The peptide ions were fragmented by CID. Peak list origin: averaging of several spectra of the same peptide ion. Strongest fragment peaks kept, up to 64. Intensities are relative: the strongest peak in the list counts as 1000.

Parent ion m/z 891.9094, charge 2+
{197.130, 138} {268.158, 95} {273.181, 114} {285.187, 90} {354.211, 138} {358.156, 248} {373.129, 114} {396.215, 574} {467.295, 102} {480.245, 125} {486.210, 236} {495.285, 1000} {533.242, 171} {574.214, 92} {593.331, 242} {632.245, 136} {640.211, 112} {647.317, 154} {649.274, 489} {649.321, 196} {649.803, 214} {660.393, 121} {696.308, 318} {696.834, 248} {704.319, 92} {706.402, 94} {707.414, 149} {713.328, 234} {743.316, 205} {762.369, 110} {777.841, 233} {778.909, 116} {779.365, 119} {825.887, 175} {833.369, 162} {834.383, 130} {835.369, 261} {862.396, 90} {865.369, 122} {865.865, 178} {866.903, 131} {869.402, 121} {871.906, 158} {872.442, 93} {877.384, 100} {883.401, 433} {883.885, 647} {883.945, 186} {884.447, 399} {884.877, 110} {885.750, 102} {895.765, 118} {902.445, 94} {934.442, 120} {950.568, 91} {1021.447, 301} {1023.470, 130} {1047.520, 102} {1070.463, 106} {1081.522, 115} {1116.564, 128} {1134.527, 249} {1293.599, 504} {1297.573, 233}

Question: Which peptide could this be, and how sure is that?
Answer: DLEQYISTHYTC[+57.0215]PR, 0.99

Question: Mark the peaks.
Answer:
358.156 b3
486.210 b4
533.242 y4
632.245 b5-NH3
649.274 b5
649.321 y10(2+)
696.308 y5
704.319 y11-H2O(2+)
713.328 y11(2+)
762.369 b6
777.841 y12(2+)
825.887 y13-NH3(2+)
833.369 y6
834.383 y13(2+)
883.401 prec-NH3(2+)
934.442 y7
1021.447 y8
1070.463 b9-NH3
1134.527 y9
1297.573 y10